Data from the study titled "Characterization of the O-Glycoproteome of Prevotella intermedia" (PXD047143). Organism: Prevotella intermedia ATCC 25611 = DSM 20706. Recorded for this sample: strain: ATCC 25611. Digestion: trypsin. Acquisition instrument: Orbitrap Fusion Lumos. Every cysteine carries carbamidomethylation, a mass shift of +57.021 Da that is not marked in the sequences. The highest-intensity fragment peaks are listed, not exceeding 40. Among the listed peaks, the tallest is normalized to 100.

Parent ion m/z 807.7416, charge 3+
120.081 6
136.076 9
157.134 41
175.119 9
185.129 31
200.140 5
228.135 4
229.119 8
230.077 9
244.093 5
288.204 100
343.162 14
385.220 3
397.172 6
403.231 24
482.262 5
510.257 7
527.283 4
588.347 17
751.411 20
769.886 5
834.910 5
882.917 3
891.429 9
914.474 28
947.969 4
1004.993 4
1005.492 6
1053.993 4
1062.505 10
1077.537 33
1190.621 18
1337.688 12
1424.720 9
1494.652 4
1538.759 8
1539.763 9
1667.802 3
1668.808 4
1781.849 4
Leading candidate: ALIDNLNENSFLYYYGKDLR (prob. 0.99)
PTMs: none | Formula: C111H165N27O34 | Monoisotopic mass: 2420.2012 Da | Error: +0.7 ppm | Share of listed intensity explained: 96% | Backbone bonds with an ion: 17 of 19 | Species: Prevotella intermedia | Neutral mass: 2420.203 Da
Assigned peaks: {"y1": 175.119, "y2": 288.204, "y3": 403.231, "y5": 588.347, "y6": 751.411, "y7": 914.474, "y8": 1077.537, "y9": 1190.621, "y10": 1337.688, "y11": 1424.720, "y12": 1538.759, "y12 2+": 769.886, "y13": 1667.802, "y14": 1781.849, "y14 2+": 891.429, "y15 2+": 947.969, "y16 2+": 1004.993, "y17 2+": 1062.505, "b2": 185.129, "b5": 527.283, "y3-H2O": 385.220, "y14-NH3 2+": 882.917, "y17-NH3 2+": 1053.993, "b5-NH3": 510.257, "a2": 157.134, "internal NL-CO": 200.140, "internal NL": 228.135, "internal ID": 229.119, "internal DN": 230.077, "internal NE": 244.093, "internal IDN": 343.162, "Imm-F": 120.081, "Imm-Y": 136.076, "y16 2+ M+1": 1005.492, "y12 M+1": 1539.763, "y13 M+1": 1668.808}